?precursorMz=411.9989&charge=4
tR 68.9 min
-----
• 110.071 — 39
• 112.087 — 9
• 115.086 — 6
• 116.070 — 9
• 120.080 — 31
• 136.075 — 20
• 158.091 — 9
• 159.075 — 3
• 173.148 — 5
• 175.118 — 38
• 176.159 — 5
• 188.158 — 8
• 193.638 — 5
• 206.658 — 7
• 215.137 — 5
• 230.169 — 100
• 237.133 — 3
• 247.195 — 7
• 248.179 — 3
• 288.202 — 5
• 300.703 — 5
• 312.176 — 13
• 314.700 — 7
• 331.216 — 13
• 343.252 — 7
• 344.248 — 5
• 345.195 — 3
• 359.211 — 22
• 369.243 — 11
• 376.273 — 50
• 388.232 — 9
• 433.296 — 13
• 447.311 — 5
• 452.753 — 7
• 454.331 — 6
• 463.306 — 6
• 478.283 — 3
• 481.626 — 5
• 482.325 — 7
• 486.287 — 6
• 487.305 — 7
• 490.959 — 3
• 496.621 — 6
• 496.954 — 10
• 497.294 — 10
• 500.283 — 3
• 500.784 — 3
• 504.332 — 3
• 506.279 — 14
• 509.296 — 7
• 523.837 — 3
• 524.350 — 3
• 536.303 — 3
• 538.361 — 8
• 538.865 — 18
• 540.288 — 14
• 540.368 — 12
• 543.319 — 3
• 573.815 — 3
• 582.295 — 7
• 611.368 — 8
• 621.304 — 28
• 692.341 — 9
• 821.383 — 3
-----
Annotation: 112.087 (immonium R-NH3), 158.091 (y1-NH3), 175.118 (y1), 193.638 (b1++), 230.169 (intact tag), 314.700 (b3++), 388.232 (y4++), 452.753 (y5++), 482.325 (b2-NH3), 490.959 (b8+++), 500.283 (b6++), 500.784 (y6-NH3++), 509.296 (y6++), 573.815 (y7++), 611.368 (b3-NH3)
Plausible peptides: {"[TMT6plex]-RIELEENK[TMT6plex]R": "firm"}
Chemical formula: C65[13C]8H127N19[15N]2O21
Matched intensity: 31%
Species: Rattus norvegicus
Observed mass: 1643.966 Da
Stretches of unproven order: N7-K8

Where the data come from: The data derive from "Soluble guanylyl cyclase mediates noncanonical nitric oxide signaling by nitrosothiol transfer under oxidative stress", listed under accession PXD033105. Species in the dataset: Mus musculus and Rattus norvegicus. The proteins had been digested by trypsin. Mass spectrometer used: Q Exactive HF.